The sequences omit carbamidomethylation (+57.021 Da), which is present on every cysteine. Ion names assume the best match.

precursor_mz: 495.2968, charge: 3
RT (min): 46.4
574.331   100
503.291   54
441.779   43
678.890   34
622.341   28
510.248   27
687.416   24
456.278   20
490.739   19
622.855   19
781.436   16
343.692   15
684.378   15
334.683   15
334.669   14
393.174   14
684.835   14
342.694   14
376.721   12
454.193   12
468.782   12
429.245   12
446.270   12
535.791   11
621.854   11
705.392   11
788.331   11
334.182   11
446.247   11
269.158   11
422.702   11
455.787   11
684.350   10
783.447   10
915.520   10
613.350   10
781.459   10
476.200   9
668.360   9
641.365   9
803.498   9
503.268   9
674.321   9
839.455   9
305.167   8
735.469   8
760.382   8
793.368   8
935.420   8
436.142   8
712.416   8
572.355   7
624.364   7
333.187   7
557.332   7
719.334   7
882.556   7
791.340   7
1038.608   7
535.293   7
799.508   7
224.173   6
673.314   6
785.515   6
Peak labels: y3 +ASR at 333.187 | y4 +I at 446.270 | y5 +G at 503.291 | y6 +A at 574.331 | y7 +L at 687.416 | y9 +DL at 915.520 | y12^2 +GRN at 621.854 | b6 at 684.378 | b6^2 at 342.694 | b10 at 1038.608 | y4-NH3 at 429.245 | b2-H2O at 224.173 | b6-NH3^2 at 334.182
Matches:
1. KIGRNDLLAGIASR (99%)
Chemical formula: C63H114N22O19
Monoisotopic mass: 1482.8631 Da
Error: +3.7 ppm
Matched intensity: 31%
Backbone bonds with an ion: 8 of 13
Precursor neutral mass: 1482.869 Da
Residues the ladder does not order: K1-I2, G3-N5, A12-R14

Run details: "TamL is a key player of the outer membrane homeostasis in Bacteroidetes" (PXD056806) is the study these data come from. organism=Flavobacterium johnsoniae. Sample details: medium: CYE medium. The proteins were cleaved with trypsin. Recorded on timsTOF Pro.